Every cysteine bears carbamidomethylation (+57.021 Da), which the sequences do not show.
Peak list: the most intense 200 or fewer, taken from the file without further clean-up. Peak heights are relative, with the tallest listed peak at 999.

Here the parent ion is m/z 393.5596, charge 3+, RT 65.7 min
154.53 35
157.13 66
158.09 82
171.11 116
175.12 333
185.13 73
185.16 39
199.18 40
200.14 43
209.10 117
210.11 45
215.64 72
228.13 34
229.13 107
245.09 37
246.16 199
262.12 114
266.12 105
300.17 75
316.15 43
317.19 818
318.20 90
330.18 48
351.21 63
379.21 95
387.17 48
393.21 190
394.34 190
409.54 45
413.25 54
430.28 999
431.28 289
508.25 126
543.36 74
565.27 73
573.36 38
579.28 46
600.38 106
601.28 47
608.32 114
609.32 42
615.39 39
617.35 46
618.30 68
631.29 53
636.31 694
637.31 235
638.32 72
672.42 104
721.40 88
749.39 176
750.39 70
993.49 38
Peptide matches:
1. AHGLEAGILAAR (99%)
Modifications: none | Chemical formula: C51H87N17O15 | Calculated mass: 1177.6568 Da | Bonds covered: 10 of 11 | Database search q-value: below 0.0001
Explained peaks:
430.28 → y4
317.19 → y3
636.31 → b7
175.12 → y1
431.28 → y4 iso1
637.31 → b7 iso1
246.16 → y2
749.39 → b8
508.25 → b5
209.10 → b2
171.11 → internal-GL
608.32 → a7
229.13 → y2-17
600.38 → y6
266.12 → b3
379.21 → b4
318.20 → y3 iso1
721.40 → a8
158.09 → y1-17
300.17 → y3-17
543.36 → y5
185.13 → internal-LA
638.32 → b7 iso2
215.64 → y4^2
750.39 → b8 iso1
618.30 → b7-18
157.13 → internal-LA-28
351.21 → a4
413.25 → y4-17
609.32 → a7 iso1

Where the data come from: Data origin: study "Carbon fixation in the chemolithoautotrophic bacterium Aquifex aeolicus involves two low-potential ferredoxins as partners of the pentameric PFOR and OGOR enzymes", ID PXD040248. organism=Aquifex aeolicus. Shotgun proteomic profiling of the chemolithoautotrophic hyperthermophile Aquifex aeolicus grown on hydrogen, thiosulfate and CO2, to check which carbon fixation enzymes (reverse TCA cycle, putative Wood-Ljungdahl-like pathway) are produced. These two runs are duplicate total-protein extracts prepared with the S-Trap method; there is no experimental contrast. Conditions of this sample: strain: VF5; material: cells; medium: SME mineral medium with H2/CO2 and thiosulfate; time: late exponential phase; extract: soluble fraction. The digest was prepared with trypsin. Fragmentation by HCD; spectra measured on Q Exactive.